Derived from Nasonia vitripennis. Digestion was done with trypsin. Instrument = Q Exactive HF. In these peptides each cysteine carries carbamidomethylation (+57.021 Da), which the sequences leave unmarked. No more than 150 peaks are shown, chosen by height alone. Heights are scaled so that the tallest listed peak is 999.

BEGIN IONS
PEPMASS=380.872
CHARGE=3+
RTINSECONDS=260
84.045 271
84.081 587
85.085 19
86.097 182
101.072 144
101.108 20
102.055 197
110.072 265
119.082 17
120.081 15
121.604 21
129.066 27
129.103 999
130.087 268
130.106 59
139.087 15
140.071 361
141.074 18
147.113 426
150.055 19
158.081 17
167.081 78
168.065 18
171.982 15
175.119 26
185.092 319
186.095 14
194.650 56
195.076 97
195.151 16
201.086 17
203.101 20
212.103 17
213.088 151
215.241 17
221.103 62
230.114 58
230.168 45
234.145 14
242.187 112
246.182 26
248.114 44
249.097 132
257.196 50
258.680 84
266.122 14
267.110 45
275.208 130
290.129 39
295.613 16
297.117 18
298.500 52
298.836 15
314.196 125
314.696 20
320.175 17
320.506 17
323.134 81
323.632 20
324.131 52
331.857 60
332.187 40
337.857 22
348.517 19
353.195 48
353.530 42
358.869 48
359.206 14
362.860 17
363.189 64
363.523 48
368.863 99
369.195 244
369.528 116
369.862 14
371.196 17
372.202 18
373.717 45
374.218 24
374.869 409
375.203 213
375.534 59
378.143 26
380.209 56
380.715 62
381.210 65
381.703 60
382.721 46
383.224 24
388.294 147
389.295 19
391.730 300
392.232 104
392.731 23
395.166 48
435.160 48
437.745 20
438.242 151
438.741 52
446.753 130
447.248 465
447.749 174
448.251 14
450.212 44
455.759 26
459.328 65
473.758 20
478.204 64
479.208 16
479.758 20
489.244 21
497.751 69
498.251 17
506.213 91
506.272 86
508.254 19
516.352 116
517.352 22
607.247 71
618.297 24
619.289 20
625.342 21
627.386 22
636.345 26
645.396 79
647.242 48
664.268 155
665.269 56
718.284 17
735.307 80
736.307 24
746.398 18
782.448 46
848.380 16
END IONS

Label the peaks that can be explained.
84.045,immonium E-H2O
84.081,immonium K-NH3
85.085,immonium K-NH3+i
86.097,immonium L/I
101.072,immonium Q
101.108,immonium K
102.055,a1
110.072,immonium H
129.066,int(GA)
129.103,y1-H2O
130.087,y1-NH3
130.106,y1-H2O+i
147.113,y1
194.650,y3^2
195.151,y3^2+i
203.101,a2
212.103,int(TQ-H2O)
213.088,b2-H2O
230.114,int(TQ)
230.168,y4^2
242.187,int(LK)
249.097,int(HE-H2O)
257.196,y2-H2O
258.680,y5^2
267.110,int(HE)
275.208,y2
314.196,y6-H2O^2
314.696,y6-H2O^2+i
324.131,int(HEG)
337.857,y9^3
374.869,parent-H2O^3
375.203,parent-H2O^3+i
375.534,parent-H2O^3+2i
382.721,y7-H2O^2
383.224,y7-H2O^2+i
388.294,y3
389.295,y3+i
391.730,y7^2
392.232,y7^2+i
392.731,y7^2+2i
395.166,int(QHE)
446.753,y8-H2O^2
447.248,y8-NH3^2
447.749,y8-NH3^2+i
448.251,y8-NH3^2+2i
455.759,y8^2
459.328,y4
478.204,b4-H2O
479.208,b4-H2O+i
489.244,b9-NH3^2
497.751,b9^2
498.251,b9^2+i
516.352,y5
517.352,y5+i
607.247,b5-H2O
627.386,y6-H2O
645.396,y6
664.268,b6-H2O
665.269,b6-H2O+i
735.307,b7-H2O
736.307,b7-H2O+i
782.448,y7

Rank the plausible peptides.
ETQHEGALKK
Match confidence: 99%
Could also be: n/a